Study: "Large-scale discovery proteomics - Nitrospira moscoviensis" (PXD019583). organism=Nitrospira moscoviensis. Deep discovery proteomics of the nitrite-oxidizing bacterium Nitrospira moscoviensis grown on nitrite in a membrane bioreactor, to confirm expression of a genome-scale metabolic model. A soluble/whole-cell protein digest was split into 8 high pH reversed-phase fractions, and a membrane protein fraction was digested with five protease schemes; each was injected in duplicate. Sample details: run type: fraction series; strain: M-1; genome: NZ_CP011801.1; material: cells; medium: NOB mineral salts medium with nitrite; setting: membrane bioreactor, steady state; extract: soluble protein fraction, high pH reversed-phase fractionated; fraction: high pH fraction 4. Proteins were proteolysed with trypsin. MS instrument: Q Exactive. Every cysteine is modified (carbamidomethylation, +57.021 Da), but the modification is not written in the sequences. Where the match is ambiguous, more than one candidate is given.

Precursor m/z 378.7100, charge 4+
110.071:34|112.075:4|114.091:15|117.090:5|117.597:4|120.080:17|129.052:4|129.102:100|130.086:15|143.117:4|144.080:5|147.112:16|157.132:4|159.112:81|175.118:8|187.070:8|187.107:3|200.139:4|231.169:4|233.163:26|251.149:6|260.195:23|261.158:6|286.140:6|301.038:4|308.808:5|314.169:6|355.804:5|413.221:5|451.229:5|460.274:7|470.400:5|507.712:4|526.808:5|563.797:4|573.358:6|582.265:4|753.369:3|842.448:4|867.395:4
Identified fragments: y1+ 147.112 | y2+ 260.195 | y4+ 460.274 | y5+ 573.358 | y10++ 563.797 | b2+ 187.107 | y1-H2O+ 129.102 | y1-NH3+ 130.086 | a2+ 159.112 | internal GEV 286.140 | internal LAE 314.169 | internal HLAE 451.229 | immonium H 110.071
Rank 1: SVAKGEVMHLAELK
Assignment confidence: probable, 90%
PTMs: none | Elemental formula: C66H114N18O20S | Calculated monoisotopic mass: 1510.8177 Da | Precursor error: -4.5 ppm | Cleavages seen: 6 of 13 | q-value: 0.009 | Stretches of unproven order: S1-V2, A3-K4, G5-H9, A11-E12